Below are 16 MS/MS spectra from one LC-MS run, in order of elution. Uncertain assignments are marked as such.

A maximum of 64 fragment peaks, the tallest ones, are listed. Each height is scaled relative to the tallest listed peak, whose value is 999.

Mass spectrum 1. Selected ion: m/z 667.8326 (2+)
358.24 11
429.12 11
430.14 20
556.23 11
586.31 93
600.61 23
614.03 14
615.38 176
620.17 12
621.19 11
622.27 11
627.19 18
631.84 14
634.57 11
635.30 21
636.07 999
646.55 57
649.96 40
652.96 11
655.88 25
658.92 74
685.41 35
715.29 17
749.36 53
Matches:
1) [+229.1629]-QLDEM[+15.9949]NSPR (0.90)
Elemental formula: C51[13C]4H92N15[15N]O20S; Precursor error: +0.6 ppm; Matched intensity: 12%; Neutral mass: 1333.651 Da
Matched peaks:
586.31,b3
658.92,p-H2O 2+
749.36,y6

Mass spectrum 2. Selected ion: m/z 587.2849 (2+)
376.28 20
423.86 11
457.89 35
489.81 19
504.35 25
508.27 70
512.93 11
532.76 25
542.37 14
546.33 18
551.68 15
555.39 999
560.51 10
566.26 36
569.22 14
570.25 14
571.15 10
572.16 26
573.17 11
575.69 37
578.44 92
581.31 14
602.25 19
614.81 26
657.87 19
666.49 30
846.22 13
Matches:
1) [+229.1629]-YDVM[+15.9949]GMGR (0.30)
2) [+229.1629]-YDVMGM[+15.9949]GR (0.25)
The fragments leave the site open.
Neutral mass: 1172.555 Da
Matched peaks (first sequence):
508.27,b2
578.44,p-H2O 2+
666.49,y6

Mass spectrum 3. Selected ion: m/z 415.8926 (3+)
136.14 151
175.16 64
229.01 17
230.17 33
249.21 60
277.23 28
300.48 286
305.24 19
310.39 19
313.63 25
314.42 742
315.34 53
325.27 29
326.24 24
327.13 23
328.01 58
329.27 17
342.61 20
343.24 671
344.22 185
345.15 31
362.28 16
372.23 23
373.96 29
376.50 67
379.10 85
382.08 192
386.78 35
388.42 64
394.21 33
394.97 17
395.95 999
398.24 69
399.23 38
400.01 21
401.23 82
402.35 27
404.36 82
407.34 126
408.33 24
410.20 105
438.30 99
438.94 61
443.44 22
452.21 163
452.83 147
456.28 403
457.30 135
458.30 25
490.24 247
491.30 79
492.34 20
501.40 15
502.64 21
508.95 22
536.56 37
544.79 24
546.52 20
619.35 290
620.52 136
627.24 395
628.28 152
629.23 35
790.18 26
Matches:
1) [+229.1629]-MEHYLPAR (0.99)
Elemental formula: C53[13C]4H89N14[15N]O14S; Precursor error: +1.7 ppm; Matched intensity: 66%; Neutral mass: 1244.656 Da
Matched peaks:
136.14,immonium Y
175.16,y1
314.42,b3 2+
343.24,y3
379.10,y6 2+
395.95,b4 2+
410.20,p-H2O 3+
452.21,b5 2+
456.28,y4
457.30,y4 13C
490.24,b2
491.30,b2 13C
619.35,y5
620.52,y5 13C
627.24,b3
628.28,b3 13C

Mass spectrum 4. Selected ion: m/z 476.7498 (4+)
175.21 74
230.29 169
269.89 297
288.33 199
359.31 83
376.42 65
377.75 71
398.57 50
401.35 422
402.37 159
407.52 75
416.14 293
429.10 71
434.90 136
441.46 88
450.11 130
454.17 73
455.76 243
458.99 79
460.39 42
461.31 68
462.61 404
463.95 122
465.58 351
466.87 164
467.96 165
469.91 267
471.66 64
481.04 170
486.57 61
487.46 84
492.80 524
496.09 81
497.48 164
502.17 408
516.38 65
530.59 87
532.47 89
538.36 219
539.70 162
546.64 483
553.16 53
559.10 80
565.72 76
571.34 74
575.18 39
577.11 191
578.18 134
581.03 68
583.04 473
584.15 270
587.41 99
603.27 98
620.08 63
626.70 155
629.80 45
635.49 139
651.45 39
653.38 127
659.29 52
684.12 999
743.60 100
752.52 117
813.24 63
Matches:
1) [+229.1629]-EDEK[+229.1629]MC[+57.0215]DHLIR (0.99)
Elemental formula: C74[13C]8H136N20[15N]2O25S2; Precursor error: +0.2 ppm; Matched intensity: 41%; Neutral mass: 1902.970 Da
Matched peaks:
175.21,y1
269.89,y4 2+
288.33,y2
359.31,b1
401.35,y3
402.37,y3 13C
407.52,y6 2+
434.90,y8 3+
481.04,b4 2+
502.17,b8 3+
538.36,y4
546.64,b5 2+
603.27,b3
626.70,b6 2+
651.45,y8 2+
653.38,y5
684.12,b7 2+
743.60,b8-H2O 2+
752.52,b8 2+

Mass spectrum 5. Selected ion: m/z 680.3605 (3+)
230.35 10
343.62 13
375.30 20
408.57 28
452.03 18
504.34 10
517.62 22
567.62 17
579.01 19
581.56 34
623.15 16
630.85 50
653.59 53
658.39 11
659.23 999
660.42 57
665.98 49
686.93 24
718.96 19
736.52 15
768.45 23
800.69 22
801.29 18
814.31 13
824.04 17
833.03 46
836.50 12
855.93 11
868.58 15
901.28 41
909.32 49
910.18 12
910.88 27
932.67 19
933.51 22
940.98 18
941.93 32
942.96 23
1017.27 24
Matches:
1) [+229.1629]-VK[+229.1629]ESMQM[+15.9949]QVEAER (0.80)
2) [+229.1629]-VK[+229.1629]ESM[+15.9949]QMQVEAER (0.10)
The fragments leave the site open.
Neutral mass: 2038.060 Da
Matched peaks (first sequence):
408.57,b3 2+
581.56,b6 2+
768.45,b9 2+
833.03,b10 2+

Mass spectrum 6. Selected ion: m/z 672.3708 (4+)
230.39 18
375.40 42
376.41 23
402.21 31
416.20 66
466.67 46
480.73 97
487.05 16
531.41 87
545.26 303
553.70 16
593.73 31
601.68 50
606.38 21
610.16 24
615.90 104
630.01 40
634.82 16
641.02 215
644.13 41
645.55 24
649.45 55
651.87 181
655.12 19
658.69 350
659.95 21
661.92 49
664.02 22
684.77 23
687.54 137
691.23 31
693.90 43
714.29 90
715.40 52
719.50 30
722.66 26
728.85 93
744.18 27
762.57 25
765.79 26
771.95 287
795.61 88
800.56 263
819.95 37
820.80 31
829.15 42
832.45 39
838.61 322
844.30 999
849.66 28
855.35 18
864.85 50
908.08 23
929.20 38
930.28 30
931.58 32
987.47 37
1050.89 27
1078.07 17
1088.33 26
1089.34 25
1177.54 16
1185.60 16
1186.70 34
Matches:
1) [+229.1629]-K[+229.1629]GGEEEPEATK[+229.1629]EPLEAER (0.85)
2) [+229.1629]-SVDGEDAK[+229.1629]SEATK[+229.1629]SC[+57.0215]GK[+229.1629] selected as M+1 (0.10)
Different peptides fit this precursor.
Elemental formula: C107[13C]12H195N26[15N]3O40; Precursor error: +4.1 ppm; Matched intensity: 28%; Neutral mass: 2685.454 Da
Matched peaks (first sequence):
375.40,y3
480.73,b5 2+
545.26,b6 2+
658.69,b12 3+
714.29,y6
715.40,y6 13C
728.85,b14 3+
744.18,b10 2+
838.61,b17 3+
929.20,y14 2+
1185.60,b7

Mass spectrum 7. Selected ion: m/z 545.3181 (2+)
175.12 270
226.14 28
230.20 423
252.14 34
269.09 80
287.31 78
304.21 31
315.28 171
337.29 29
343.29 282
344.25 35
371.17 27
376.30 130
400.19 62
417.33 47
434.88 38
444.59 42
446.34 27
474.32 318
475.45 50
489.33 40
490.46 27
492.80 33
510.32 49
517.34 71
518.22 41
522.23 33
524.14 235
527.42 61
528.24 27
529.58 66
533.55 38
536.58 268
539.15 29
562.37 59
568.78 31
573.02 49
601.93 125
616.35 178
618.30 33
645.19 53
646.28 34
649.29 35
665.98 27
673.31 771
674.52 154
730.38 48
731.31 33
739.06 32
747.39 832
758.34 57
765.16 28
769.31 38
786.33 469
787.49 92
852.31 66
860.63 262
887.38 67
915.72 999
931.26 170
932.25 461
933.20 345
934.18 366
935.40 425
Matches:
1) [+229.1629]-IMAQIER (0.95)
Elemental formula: C44[13C]4H85N12[15N]O13S; Precursor error: +0.1 ppm; Matched intensity: 36%; Neutral mass: 1088.622 Da
Matched peaks:
175.12,y1
304.21,y2
315.28,a1
343.29,b1
400.19,y3-NH3
417.33,y3
446.34,a2
474.32,b2
475.45,b2 13C
517.34,a3
536.58,p-H2O 2+
616.35,y5
673.31,b4
730.38,y6-NH3
747.39,y6

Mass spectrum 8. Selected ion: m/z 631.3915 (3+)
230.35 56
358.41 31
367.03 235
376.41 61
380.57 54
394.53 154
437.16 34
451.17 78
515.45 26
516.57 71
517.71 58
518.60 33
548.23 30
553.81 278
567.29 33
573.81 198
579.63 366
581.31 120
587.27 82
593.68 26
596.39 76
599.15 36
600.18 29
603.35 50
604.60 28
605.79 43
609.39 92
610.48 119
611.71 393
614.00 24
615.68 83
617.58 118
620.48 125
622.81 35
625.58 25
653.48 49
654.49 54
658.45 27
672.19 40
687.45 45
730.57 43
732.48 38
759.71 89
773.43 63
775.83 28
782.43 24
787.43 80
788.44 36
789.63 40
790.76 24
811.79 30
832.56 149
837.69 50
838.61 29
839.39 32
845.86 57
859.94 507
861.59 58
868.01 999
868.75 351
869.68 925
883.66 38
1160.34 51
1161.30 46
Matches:
1) [+229.1629]-K[+229.1629]AEIMESIK[+229.1629]R (0.99)
Elemental formula: C75[13C]12H153N18[15N]3O22S; Precursor error: -0.4 ppm; Matched intensity: 27%; Neutral mass: 1891.153 Da
Matched peaks:
367.03,y4 2+
394.53,b3 2+
516.57,b5 2+
553.81,y7 2+
581.31,b6 2+
587.27,b1
617.58,y8 2+
653.48,y9 2+
658.45,b2
732.48,y4
759.71,a3
787.43,b3
788.44,b3 13C
859.94,b9 2+
861.59,y5
883.66,b4-NH3

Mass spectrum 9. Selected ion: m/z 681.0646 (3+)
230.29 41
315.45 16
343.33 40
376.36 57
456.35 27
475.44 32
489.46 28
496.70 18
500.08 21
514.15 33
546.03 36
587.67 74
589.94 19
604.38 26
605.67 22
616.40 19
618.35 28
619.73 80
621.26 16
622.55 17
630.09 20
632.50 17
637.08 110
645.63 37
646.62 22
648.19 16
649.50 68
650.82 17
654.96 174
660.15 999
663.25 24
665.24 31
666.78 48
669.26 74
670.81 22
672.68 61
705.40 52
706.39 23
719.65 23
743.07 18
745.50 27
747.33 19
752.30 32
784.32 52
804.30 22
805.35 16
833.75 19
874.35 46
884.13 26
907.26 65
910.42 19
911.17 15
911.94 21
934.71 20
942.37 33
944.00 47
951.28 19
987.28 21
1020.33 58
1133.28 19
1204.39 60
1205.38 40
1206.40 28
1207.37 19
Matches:
1) [+229.1629]-K[+229.1629]M[+15.9949]PC[+57.0215]VFVTEVK[+229.1629] (0.99)
Elemental formula: C84[13C]12H160N17[15N]3O23S2; Precursor error: -0.0 ppm; Matched intensity: 40%; Neutral mass: 2040.172 Da
Matched peaks:
376.36,y1
475.44,y2
546.03,b5 2+
604.38,y3
619.73,b6 2+
660.15,b7-H2O 2+
705.40,y4
706.39,y4 13C

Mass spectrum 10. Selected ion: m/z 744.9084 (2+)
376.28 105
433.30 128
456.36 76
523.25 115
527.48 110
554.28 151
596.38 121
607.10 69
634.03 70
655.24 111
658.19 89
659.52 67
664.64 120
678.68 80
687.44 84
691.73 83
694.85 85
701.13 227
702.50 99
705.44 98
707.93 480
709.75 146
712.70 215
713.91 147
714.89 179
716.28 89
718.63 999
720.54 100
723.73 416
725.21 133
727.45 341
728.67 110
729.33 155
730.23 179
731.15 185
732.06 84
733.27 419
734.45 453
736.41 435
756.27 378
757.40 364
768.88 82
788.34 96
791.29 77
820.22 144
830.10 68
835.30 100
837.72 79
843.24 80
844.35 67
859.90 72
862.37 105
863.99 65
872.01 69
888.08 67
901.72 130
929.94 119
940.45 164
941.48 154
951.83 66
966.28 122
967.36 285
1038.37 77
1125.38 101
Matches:
1) [+229.1629]-LIATQPISASDSG (0.90)
Elemental formula: C61[13C]4H110N15[15N]O23; Precursor error: -0.8 ppm; Matched intensity: 11%; Neutral mass: 1487.802 Da
Matched peaks:
456.36,b2
523.25,y6
527.48,b3
733.27,y8
756.27,b5
843.24,y9-H2O

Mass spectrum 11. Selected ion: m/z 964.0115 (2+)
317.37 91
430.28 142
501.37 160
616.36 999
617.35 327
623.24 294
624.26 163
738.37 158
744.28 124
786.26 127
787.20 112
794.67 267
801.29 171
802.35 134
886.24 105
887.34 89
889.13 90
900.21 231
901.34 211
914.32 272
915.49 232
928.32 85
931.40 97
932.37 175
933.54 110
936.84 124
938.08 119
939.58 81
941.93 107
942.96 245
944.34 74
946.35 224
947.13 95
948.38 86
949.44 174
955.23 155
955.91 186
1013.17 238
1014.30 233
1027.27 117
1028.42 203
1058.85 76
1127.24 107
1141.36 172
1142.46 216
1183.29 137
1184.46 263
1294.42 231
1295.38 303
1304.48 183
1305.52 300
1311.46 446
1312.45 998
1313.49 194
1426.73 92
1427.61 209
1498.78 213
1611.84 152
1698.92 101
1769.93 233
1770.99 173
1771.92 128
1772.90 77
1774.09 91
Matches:
1) [+229.1629]-SLADQGIINYPYSTR (0.99)
Elemental formula: C83[13C]4H136N21[15N]O27; Precursor error: +1.8 ppm; Matched intensity: 36%; Neutral mass: 1926.008 Da
Matched peaks:
430.28,b2
501.37,b3
616.36,b4
617.35,b4 13C
623.24,y5
744.28,b5
786.26,y6
801.29,b6
900.21,y7
914.32,b7
1013.17,y8
1027.27,b8
1141.36,b9
1183.29,y10
1294.42,y11-NH3
1304.48,b10
1311.46,y11
1426.73,y12

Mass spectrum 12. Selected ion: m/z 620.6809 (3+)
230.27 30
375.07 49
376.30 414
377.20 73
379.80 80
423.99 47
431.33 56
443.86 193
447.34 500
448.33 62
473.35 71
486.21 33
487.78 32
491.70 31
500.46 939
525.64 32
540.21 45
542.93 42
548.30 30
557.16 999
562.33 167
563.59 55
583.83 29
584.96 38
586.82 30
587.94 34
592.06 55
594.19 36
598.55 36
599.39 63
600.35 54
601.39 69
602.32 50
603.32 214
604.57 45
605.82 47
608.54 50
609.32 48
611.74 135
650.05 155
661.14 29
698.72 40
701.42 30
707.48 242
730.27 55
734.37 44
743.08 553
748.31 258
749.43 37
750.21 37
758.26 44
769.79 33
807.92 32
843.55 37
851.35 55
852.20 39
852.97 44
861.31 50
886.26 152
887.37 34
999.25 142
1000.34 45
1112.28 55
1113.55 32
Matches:
1) [+229.1629]-M[+15.9949]GPNLQLIEGDAK[+229.1629] (0.99)
Elemental formula: C75[13C]8H140N18[15N]2O25S; Precursor error: -1.1 ppm; Matched intensity: 71%; Neutral mass: 1859.021 Da
Matched peaks:
376.30,y1
431.33,y6 2+
443.86,b6 2+
447.34,y2
448.33,y2 13C
487.78,y7 2+
500.46,b7 2+
557.16,b8 2+
562.33,y3
601.39,y4-H2O
608.54,y9 2+
650.05,b10 2+
707.48,b11 2+
743.08,b12 2+
748.31,y5
749.43,y5 13C
758.26,b5
861.31,y6
886.26,b6
887.37,b6 13C
999.25,b7
1000.34,b7 13C

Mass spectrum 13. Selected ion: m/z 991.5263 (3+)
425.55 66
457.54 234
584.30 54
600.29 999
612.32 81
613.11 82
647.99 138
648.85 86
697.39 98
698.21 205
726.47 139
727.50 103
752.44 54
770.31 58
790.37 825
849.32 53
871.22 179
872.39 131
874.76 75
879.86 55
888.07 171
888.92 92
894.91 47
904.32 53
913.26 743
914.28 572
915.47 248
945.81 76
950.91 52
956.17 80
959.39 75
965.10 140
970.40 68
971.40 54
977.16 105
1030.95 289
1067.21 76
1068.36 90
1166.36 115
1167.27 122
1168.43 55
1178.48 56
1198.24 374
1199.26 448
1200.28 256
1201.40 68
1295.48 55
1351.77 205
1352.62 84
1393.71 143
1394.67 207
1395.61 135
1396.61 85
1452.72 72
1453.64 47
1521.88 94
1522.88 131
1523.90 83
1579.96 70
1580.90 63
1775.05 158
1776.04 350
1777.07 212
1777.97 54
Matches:
1) [+229.1629]-AVQGGGATPVVGAVQGPVPGMPPM[+15.9949]TQAPR (0.90)
Elemental formula: C126[13C]4H215N36[15N]O38S2; Precursor error: -0.1 ppm; Matched intensity: 41%; Neutral mass: 2971.557 Da
Matched peaks:
612.32,b12 2+
647.99,b13 2+
697.39,b14 2+
726.47,y14 2+
770.31,b7
790.37,y15 2+ or b16 2+
871.22,b8
888.07,b18 2+
894.91,y18-H2O 2+
904.32,y18 2+
913.26,y8
956.17,b20-H2O 2+
965.10,b20 2+
1030.95,b21 2+
1166.36,y24 2+ or b11
1198.24,y11
1393.71,b14
1394.67,y13
1395.61,y13 13C
1521.88,b15
1775.05,b18

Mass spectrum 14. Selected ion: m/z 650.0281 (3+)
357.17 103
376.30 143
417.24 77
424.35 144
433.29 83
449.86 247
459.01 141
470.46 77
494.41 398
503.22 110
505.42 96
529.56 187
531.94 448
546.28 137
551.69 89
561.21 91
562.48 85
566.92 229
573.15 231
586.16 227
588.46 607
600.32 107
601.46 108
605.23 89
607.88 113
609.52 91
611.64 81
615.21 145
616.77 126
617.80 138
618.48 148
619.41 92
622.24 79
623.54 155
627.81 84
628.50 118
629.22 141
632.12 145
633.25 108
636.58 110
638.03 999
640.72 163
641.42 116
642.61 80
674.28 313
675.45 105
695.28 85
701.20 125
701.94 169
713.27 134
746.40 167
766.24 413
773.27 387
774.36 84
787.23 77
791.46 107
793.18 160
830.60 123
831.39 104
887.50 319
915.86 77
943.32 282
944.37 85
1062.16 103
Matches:
1) [+229.1629]-FVGGGVTSAGLVQEEIR (0.90)
Elemental formula: C83[13C]4H143N22[15N]O27; Precursor error: -0.2 ppm; Matched intensity: 47%; Neutral mass: 1947.062 Da
Matched peaks:
417.24,y3
494.41,b9-H2O 2+
503.22,b9 2+
531.94,b10 2+
546.28,y4
588.46,b11 2+
638.03,b12 2+
674.28,y5
675.45,y5 13C
701.94,b13 2+
746.40,b6
766.24,b14 2+
773.27,y6
774.36,y6 13C
887.50,b16 2+
943.32,y8
944.37,y8 13C

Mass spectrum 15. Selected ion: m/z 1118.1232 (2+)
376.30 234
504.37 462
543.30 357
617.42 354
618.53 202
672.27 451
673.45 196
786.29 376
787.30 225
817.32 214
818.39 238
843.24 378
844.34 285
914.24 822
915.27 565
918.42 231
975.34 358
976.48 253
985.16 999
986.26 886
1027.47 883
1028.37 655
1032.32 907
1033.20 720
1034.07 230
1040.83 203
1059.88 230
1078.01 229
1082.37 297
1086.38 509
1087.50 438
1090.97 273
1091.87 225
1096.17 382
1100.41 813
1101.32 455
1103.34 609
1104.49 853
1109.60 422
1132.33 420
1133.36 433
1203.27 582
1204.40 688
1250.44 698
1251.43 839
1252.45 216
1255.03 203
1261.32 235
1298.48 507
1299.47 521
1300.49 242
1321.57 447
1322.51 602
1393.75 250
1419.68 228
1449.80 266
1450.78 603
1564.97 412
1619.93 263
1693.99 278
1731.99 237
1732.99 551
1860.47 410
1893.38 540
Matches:
1) [+229.1629]-IAEENGAAFAGGTSLIQK[+229.1629] (0.99)
Elemental formula: C93[13C]8H165N23[15N]2O31; Precursor error: +0.3 ppm; Matched intensity: 37%; Neutral mass: 2234.232 Da
Matched peaks:
376.30,y1
543.30,b3 or y9-H2O 2+
672.27,b4
673.45,b4 13C
786.29,b5
787.30,b5 13C
817.32,y5
843.24,b6
914.24,b7
915.27,b7 13C
918.42,y6
975.34,y7
976.48,y7 13C
985.16,b8
1032.32,y8
1033.20,y8 13C
1103.34,y9
1132.33,b9
1203.27,b10
1250.44,y10
1321.57,y11
1449.80,y13

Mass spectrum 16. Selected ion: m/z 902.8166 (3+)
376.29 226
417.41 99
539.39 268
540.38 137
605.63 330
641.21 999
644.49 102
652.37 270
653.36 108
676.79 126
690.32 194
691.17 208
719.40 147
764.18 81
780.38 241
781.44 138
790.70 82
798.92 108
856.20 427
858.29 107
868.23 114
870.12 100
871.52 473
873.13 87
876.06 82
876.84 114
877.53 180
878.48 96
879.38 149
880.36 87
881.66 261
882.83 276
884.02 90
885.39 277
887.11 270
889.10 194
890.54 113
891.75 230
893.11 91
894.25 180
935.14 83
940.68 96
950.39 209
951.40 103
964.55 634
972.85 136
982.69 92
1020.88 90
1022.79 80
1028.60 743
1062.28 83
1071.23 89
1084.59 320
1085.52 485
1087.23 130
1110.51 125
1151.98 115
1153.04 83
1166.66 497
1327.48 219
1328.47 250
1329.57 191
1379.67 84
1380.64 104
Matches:
1) [+229.1629]-VIHNASIMNAVGC[+57.0215]C[+57.0215]GLQLYK[+229.1629] (0.99)
Elemental formula: C112[13C]8H198N30[15N]2O32S3; Precursor error: +2.2 ppm; Matched intensity: 37%; Neutral mass: 2705.428 Da
Matched peaks:
376.29,y1
539.39,y2
605.63,b9 2+
641.21,b10 2+
652.37,y3
653.36,y3 13C
690.32,b11 2+
780.38,y4
781.44,y4 13C
798.92,b13 2+
879.38,b14 2+
950.39,y6
951.40,y6 13C
964.55,b7
1084.59,b18 2+
1110.51,y7
1327.48,y9
1379.67,b11

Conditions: Organism of origin: Homo sapiens. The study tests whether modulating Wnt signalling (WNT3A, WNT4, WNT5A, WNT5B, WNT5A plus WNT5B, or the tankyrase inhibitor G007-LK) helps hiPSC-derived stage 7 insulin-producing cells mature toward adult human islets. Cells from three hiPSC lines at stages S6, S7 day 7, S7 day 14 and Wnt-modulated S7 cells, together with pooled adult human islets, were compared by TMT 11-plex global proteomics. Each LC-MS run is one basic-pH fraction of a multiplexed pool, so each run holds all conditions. Conditions of this sample: run type: fraction series; material: hiPSC-derived pancreatic endocrine cells and adult pancreatic islets (mixed in TMT pool); extract: basic pH reversed-phase peptide fraction. Protease: trypsin. The instrument was Orbitrap Fusion, and the fragmentation method was CID. Fragment masses are of low resolution, good to about 0.5 m/z.